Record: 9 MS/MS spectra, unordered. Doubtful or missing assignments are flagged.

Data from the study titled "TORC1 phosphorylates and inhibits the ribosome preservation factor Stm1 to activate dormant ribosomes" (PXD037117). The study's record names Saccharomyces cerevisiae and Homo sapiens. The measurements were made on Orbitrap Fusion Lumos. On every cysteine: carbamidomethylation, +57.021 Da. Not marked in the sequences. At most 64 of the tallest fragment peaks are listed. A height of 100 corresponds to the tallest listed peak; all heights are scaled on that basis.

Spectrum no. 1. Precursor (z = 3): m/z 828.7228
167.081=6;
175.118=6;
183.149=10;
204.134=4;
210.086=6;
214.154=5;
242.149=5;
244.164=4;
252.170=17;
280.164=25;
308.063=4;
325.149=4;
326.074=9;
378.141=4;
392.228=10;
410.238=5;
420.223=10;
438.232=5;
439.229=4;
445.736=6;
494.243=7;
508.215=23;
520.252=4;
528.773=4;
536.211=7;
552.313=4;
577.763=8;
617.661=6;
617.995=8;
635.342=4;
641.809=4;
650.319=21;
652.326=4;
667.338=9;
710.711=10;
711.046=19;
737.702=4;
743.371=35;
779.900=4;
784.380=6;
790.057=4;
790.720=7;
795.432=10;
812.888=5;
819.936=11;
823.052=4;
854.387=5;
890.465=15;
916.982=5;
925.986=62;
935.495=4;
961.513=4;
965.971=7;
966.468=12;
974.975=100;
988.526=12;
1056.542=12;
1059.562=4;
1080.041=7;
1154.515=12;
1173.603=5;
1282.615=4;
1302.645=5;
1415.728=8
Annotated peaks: no assignments
Candidates, best first: unknown
Observed mass: 2483.147 Da

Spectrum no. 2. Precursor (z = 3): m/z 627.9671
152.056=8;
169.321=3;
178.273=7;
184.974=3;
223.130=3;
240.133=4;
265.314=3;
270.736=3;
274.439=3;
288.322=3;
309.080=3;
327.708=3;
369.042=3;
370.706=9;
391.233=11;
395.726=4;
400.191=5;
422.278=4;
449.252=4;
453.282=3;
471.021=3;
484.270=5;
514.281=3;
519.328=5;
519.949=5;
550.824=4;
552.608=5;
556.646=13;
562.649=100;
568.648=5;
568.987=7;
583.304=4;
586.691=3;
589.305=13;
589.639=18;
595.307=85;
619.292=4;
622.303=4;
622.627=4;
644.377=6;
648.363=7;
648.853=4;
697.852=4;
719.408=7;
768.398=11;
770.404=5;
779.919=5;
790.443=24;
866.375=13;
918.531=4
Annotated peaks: 391.23 (y3), 519.33 (y4), 648.36 (y5), 719.41 (y6), 790.44 (y7), 395.73 (y7++), 918.53 (y8), 550.82 (y10-H3PO4++), 400.19 (b4-H3PO4), 866.38 (b8-H3PO4), 595.31 (precursor-H3PO4+++)
Candidates, best first:
* RSSS(ph)SVS(ph)LKAAEKPFK (confidence 30%)
* RS(ph)SSSVS(ph)LKAAEKPFK (confidence 25%)
* RSS(ph)SSVS(ph)LKAAEKPFK (confidence 20%)
* RSSSS(ph)VS(ph)LKAAEKPFK (confidence 10%)
Observed mass: 1880.879 Da

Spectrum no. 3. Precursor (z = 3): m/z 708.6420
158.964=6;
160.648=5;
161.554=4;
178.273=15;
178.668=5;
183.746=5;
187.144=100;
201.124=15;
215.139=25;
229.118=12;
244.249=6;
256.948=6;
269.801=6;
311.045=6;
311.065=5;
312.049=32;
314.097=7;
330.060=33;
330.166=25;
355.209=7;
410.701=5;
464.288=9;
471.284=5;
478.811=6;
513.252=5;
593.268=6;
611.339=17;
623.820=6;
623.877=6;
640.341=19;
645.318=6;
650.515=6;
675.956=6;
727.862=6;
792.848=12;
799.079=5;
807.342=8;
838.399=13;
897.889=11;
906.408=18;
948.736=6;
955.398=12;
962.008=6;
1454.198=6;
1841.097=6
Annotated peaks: no assignments
Candidates, best first: unidentified
Observed mass: 2122.904 Da

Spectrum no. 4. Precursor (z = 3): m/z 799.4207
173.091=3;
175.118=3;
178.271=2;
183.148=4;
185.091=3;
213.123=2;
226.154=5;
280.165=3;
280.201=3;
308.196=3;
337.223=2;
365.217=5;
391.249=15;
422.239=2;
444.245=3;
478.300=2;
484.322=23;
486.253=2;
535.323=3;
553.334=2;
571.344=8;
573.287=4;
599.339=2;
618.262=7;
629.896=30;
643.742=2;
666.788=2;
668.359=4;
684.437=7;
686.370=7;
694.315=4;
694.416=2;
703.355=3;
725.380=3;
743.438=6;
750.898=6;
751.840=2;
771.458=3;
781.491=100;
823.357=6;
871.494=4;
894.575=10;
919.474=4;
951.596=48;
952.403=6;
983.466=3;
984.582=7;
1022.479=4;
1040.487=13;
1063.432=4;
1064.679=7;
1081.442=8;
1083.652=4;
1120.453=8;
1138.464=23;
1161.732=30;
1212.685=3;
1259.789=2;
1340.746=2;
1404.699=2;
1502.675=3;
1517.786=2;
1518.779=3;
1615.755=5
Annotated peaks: 175.12 (y1), 484.32 (y4), 684.44 (y6), 781.49 (y7), 391.25 (y7++), 894.58 (y8), 951.60 (y9), 1064.68 (y10), 1161.73 (y11), 629.90 (y12++), 226.15 (b2), 694.32 (b6), 823.36 (b7), 952.40 (b8), 1081.44 (b9), 1138.46 (b10), 618.26 (b11++), 666.79 (b12++), 1502.68 (b14), 751.84 (b14++), 1615.76 (b15), 725.38 (b7-H3PO4), 983.47 (b9-H3PO4), 1063.43 (b9-H2O), 1040.49 (b10-H3PO4), 1120.45 (b10-H2O), 1404.70 (b14-H3PO4), 1517.79 (b15-H3PO4), 185.09 (int PS), 308.20 (int PPI), 365.22 (int GPPI), 478.30 (int PPIGL), 1518.78 (b15-H3PO4 isotope)
Candidates, best first:
* KPS(ph)TSLEEEGPPIGLPSIPVLR (confidence 45%)
* KPSTS(ph)LEEEGPPIGLPSIPVLR (confidence 35%)
* KPST(ph)SLEEEGPPIGLPSIPVLR (confidence 20%)
Observed mass: 2395.240 Da

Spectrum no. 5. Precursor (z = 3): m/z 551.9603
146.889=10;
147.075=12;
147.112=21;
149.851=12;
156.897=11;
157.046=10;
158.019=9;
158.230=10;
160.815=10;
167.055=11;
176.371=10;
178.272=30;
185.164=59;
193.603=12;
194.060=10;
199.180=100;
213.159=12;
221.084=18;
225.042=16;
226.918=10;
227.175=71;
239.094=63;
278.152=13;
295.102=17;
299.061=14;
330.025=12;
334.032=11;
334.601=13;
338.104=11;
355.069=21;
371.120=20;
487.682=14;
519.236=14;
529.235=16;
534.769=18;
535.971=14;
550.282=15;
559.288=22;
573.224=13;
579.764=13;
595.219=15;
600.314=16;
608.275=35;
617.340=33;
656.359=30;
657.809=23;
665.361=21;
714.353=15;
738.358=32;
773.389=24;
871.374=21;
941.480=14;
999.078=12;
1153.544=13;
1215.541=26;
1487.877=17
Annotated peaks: 147.11 (y1), 278.15 (y2), 617.34 (y5), 871.37 (y7), 529.24 (y9++), 579.76 (y10++), 1215.54 (y11), 608.28 (y11++), 657.81 (y12++), 714.35 (y13++), 227.18 (b2), 600.31 (y5-NH3), 773.39 (y7-H3PO4), 559.29 (y11-H3PO4++), 665.36 (y13-H3PO4++), 199.18 (a2), 185.16 (int IV-CO), 213.16 (int IV)
Candidates, best first:
* ILIVGTSVSS(ph)PNKMK (confidence 75%)
* ILIVGTSVS(ph)SPNKMK (confidence 20%)
Observed mass: 1652.859 Da

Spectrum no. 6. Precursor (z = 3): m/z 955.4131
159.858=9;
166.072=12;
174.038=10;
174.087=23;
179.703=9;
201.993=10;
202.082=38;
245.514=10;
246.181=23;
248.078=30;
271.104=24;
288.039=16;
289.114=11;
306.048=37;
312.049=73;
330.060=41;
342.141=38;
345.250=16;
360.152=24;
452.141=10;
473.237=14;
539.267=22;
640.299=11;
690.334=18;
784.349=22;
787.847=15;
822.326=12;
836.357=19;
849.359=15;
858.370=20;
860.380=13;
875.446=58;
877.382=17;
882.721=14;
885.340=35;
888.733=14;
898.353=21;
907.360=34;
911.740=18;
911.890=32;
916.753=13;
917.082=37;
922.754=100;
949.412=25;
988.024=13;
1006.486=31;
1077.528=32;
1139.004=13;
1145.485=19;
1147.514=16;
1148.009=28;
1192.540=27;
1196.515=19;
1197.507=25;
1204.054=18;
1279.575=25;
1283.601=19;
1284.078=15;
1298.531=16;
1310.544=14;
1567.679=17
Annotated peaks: 246.18 (y2), 345.25 (y3), 690.33 (y6), 875.45 (y8), 1006.49 (y9), 1077.53 (y10), 539.27 (y10++), 1192.54 (y11), 1279.58 (y12), 640.30 (y12++), 1567.68 (y15), 784.35 (y15++), 877.38 (y17++), 1196.52 (y22++), 202.08 (b2), 289.11 (b3), 360.15 (b4), 473.24 (b5), 911.89 (y18-H3PO4++), 1147.51 (y22-H3PO4++), 1204.05 (y23-H3PO4++), 271.10 (b3-H2O), 342.14 (b4-H2O), 787.85 (b16-H3PO4++), 174.09 (a2), 922.75 (precursor-H3PO4+++), 949.41 (precursor-H2O+++), 1148.01 (y22-H3PO4++ isotope)
Candidates, best first:
* NSSALSQQKS(ph)GESSNSDAMGKDDDVVK (confidence 85%)
* NSSALS(ph)QQKSGESSNSDAMGKDDDVVK (confidence 10%)
Mass error: -0.1 ppm | Share of listed intensity explained: 53% | Cleavages seen: 14 of 26 | Observed mass: 2863.217 Da

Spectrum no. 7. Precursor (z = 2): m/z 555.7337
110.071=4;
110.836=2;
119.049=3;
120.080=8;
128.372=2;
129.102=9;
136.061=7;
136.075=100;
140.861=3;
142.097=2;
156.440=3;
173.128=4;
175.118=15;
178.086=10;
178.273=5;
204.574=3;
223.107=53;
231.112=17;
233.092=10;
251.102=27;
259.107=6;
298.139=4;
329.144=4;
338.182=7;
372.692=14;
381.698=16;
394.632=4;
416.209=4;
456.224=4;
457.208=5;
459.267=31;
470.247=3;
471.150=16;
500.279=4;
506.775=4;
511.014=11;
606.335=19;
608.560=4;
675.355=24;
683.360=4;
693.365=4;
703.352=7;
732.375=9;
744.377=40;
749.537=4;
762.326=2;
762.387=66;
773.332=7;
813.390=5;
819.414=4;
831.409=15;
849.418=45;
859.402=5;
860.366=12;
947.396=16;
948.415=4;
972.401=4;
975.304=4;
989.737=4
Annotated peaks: 175.12 (y1), 459.27 (y4), 606.34 (y5), 773.33 (y6), 860.37 (y7), 947.40 (y8), 251.10 (b2), 675.36 (y6-H3PO4), 338.18 (y6-H3PO4++), 762.39 (y7-H3PO4), 381.70 (y7-H3PO4++), 849.42 (y8-H3PO4), 233.09 (b2-H2O), 223.11 (a2), 120.08 (F immonium), 136.08 (Y immonium), 948.42 (y8 isotope)
Candidates, best first:
* YSSS(ph)FGNIR (confidence 99%)
Mass error: -1.3 ppm | Share of listed intensity explained: 63% | Cleavages seen: 6 of 8 | Observed mass: 1109.453 Da

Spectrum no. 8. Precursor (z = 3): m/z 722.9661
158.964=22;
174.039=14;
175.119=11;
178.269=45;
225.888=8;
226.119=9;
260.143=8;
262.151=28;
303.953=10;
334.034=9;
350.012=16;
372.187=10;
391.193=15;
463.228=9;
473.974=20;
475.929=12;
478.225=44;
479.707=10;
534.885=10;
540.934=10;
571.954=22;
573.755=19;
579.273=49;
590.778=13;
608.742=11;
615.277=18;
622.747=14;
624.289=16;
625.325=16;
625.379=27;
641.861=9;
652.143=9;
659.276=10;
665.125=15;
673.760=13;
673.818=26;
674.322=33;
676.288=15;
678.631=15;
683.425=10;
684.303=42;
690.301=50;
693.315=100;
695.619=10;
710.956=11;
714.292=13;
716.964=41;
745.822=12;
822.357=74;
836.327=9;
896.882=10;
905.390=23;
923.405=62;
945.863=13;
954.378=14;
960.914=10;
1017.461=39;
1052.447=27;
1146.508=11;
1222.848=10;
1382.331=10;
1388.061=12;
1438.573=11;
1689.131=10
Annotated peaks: 175.12 (y1), 262.15 (y2), 391.19 (y3), 478.23 (y4), 579.27 (y5), 693.32 (y6), 822.36 (y7), 923.41 (y8), 1052.45 (y9), 954.38 (y16++), 260.14 (b2), 622.75 (b10++), 676.29 (y6-NH3), 905.39 (y8-H2O), 945.86 (y16-NH3++), 1017.46 (b9-H3PO4), 1146.51 (b10-H3PO4), 573.76 (b10-H3PO4++), 745.82 (b13-H3PO4++), 836.33 (b14-H2O++), 690.30 (precursor-H3PO4+++), 716.96 (precursor-H2O+++), 372.19 (int KNE)
Candidates, best first:
* MKNEKS(ph)TSEETENTSESR (confidence 65%)
* MKNEKSTS(ph)EETENTSESR (confidence 30%)
* MKNEKST(ph)SEETENTSESR (confidence 5%)
Observed mass: 2165.876 Da

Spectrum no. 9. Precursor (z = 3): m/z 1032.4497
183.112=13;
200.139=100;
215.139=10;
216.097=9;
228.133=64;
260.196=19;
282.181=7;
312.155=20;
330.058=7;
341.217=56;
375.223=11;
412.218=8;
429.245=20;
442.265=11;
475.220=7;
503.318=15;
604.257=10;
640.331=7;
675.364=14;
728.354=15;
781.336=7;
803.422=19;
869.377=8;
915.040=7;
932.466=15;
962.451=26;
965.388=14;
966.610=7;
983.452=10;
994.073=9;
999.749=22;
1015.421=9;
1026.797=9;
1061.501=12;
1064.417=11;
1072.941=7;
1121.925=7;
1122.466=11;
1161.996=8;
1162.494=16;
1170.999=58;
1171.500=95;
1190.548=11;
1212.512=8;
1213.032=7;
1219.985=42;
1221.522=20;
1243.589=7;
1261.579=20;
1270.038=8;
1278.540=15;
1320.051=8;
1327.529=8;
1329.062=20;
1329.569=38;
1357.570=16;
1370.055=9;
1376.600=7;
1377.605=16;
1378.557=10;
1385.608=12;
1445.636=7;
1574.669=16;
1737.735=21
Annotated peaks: 260.20 (y2), 375.22 (y3), 503.32 (y4), 675.36 (y6), 803.42 (y7), 932.47 (y8), 1061.50 (y9), 1190.55 (y10), 1261.58 (y11), 1376.60 (y12), 1064.42 (y17++), 1121.93 (y18++), 1219.99 (y20++), 1327.53 (y22++), 228.13 (b2), 341.22 (b3), 442.27 (b4), 1445.64 (y13-H3PO4), 1574.67 (y14-H3PO4), 1737.74 (y15-H3PO4), 869.38 (y15-H3PO4++), 1015.42 (y17-H3PO4++), 1072.94 (y18-H3PO4++), 1122.47 (y19-H3PO4++), 1171.00 (y20-H3PO4++), 1221.52 (y21-H3PO4++), 1278.54 (y22-H3PO4++), 1329.06 (y23-H3PO4++), 1385.61 (y24-H3PO4++), 640.33 (b6-NH3), 1243.59 (b11-NH3), 200.14 (a2), 215.14 (int LT), 216.10 (int TN), 312.16 (int PVD), 412.22 (int NTPV), 475.22 (int PVDY), 604.26 (int PVDYE), 1171.50 (y20-H3PO4++ isotope), 1329.57 (y23-H3PO4++ isotope)
Candidates, best first:
* NLLTNTPVDYEYES(ph)DAEEEQGDKDIK (confidence 99%)
Mass error: +3.0 ppm | Share of listed intensity explained: 75% | Cleavages seen: 16 of 25 | Observed mass: 3094.327 Da